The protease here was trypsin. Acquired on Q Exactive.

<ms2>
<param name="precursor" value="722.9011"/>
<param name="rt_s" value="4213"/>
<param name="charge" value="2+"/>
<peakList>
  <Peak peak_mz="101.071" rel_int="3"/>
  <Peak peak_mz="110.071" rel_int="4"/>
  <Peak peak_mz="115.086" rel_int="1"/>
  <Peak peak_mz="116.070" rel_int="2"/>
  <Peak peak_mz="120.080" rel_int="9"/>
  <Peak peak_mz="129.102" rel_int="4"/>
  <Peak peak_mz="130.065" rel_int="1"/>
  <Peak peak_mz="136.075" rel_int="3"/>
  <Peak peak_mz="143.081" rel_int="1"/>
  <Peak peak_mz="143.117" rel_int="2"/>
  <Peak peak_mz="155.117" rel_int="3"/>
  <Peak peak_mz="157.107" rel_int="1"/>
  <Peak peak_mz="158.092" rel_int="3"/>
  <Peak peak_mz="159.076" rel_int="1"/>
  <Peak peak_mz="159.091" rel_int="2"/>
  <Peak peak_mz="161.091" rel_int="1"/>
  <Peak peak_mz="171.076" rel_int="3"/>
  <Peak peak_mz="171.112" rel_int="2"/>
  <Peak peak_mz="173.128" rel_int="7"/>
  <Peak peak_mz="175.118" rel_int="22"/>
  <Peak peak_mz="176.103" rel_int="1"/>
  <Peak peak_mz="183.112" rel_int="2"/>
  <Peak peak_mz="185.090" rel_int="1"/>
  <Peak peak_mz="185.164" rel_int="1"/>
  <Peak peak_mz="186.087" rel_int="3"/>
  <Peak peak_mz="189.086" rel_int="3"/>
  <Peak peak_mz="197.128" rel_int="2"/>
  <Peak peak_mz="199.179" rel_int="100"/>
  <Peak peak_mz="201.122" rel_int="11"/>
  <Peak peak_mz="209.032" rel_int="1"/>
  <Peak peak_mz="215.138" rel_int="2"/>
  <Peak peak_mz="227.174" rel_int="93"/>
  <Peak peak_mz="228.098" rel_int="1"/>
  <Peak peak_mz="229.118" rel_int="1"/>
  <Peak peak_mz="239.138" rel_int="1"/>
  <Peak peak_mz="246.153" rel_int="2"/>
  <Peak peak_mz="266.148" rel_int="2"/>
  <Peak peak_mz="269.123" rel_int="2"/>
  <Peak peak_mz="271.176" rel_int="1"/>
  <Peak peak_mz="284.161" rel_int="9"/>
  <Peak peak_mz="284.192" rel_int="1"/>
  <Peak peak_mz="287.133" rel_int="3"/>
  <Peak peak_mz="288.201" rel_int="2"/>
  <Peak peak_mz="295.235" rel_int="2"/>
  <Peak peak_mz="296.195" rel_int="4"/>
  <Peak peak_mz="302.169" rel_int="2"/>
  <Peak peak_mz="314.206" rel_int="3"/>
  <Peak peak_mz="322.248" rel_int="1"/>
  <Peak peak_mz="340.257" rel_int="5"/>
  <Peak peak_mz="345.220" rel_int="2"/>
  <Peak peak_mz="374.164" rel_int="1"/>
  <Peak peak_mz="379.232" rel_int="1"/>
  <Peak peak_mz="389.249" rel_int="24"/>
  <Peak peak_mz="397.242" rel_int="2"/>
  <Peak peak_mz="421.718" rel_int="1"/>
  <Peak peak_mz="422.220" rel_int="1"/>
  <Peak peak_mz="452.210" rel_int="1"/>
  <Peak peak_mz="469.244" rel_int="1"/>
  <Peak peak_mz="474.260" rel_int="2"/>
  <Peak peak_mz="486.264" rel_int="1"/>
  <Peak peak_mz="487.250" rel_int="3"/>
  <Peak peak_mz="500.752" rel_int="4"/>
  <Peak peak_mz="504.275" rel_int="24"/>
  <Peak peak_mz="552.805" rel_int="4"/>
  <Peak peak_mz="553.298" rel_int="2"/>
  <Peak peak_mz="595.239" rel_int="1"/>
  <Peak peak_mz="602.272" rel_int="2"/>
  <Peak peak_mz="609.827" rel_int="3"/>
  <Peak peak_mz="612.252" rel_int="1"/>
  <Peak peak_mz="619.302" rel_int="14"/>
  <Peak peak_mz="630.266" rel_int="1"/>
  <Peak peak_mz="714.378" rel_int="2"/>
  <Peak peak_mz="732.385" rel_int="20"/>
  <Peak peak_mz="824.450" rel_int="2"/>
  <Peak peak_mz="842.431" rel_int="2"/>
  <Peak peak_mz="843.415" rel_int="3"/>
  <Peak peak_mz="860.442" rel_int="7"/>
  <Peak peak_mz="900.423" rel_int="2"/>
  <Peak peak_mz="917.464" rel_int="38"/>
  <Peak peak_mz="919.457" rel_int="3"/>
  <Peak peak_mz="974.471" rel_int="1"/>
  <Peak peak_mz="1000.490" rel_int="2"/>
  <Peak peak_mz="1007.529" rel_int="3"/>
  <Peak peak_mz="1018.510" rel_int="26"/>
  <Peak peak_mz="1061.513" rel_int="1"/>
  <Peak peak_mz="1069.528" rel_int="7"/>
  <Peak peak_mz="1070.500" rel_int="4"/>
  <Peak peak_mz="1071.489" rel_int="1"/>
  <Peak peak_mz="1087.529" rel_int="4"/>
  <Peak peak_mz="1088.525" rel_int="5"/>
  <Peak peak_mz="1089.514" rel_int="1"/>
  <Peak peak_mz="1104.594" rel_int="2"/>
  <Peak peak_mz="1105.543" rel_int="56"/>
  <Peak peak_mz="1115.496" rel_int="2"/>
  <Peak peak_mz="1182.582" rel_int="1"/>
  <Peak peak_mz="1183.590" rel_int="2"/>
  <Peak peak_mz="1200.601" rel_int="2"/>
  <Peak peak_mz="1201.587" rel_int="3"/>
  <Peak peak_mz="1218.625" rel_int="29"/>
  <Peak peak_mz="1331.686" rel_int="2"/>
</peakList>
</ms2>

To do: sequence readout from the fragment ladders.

The precursor has m/z 722.9011 and charge 2+, which gives a neutral mass of 1443.788 Da.

Beginning at water plus a proton (19.018), read the y ions from the C-terminus:
y1 175.118: +156.100 = R
y2 288.201: +113.083 = L/I
y3 389.249: +101.048 = T
y4 504.275: +115.026 = D
y5 619.302: +115.027 = D
y6 732.385: +113.083 = L/I
y7 860.442: +128.057 = Q
y8 917.464: +57.022 = G
y9 1018.510: +101.046 = T
y10 1105.543: +87.033 = S
y11 1218.625: +113.082 = L/I
Mass difference, last y ion to MH+: 226.17 = tentatively L/I + L/I

b-ion series, N-terminus onward, starting at 1.007 (a proton):
b2 227.174: +226.167 = tentatively L/I + L/I
b3 340.257: +113.083 = L/I

Together the steps give <gap 226.167>LSTGQLDDTLR, with each open stretch written as its mass. L is written for L/I.

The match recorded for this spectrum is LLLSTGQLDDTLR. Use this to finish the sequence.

226.167: LL, 226.168 by calculation
The whole peptide comes to 1443.793 Da, against 1443.788 measured.

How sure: 99%
Peak annotations: y1 = 175.118, y2 = 288.201, y3 = 389.249, y4 = 504.275, y5 = 619.302, y6 = 732.385, y7 = 860.442, y8 = 917.464, y9 = 1018.510, y10 = 1105.543, y11 = 1218.625, b2 = 227.174, b3 = 340.257, y1-H2O = 157.107, y1-NH3 = 158.092, y2-NH3 = 271.176, y4-H2O = 486.264, y4-NH3 = 487.250, y5-NH3 = 602.272, y7-H2O = 842.431, y7-NH3 = 843.415, y7-H2O²⁺ = 421.718, y9-H2O²⁺ = 500.752, y10-H2O = 1087.529, y10-NH3 = 1088.525, b3-H2O = 322.248, a2 = 199.179, int(TG) = 159.076, int(ST-CO) = 161.091, int(ST-H2O) = 171.076, int(LS-CO) = 173.128, int(LS-H2O) = 183.112, int(GQ) = 186.087, int(ST) = 189.086, int(TL-H2O) = 197.128, int(LS) = 201.122, int(TL) = 215.138, int(LD) = 229.118, int(TGQ-H2O) = 269.123, int(LST-H2O) = 284.161, int(TGQ) = 287.133, int(LLS-H2O) = 296.195, int(LST) = 302.169, int(LLS) = 314.206, int(STGQ) = 374.164, imm. Q = 101.071